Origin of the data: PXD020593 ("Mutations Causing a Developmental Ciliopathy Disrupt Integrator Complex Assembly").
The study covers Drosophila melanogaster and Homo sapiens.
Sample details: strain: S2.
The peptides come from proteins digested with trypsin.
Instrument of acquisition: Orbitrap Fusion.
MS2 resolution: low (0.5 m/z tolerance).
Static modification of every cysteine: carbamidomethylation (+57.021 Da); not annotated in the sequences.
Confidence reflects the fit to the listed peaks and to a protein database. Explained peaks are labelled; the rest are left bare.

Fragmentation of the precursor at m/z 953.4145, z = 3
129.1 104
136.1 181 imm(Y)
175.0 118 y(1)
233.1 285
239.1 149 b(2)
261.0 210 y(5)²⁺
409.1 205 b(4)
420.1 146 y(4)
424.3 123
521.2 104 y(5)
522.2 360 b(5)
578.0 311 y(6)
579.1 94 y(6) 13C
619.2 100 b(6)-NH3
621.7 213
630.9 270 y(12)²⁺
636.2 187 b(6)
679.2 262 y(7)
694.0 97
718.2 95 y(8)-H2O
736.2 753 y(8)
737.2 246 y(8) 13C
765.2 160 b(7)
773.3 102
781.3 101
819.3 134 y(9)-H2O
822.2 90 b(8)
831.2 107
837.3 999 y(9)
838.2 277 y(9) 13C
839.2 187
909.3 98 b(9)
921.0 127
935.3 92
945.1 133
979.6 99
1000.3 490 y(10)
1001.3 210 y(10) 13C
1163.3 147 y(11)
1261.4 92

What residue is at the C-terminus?
Arginine [R].

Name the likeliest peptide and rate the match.
1. HTAVLNEGSSQEDDDPYYTGTGTGSTR (confidence 99%)

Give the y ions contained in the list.
y1, y4, y5, y6, y7, y8, y9, y10, y11 and y12.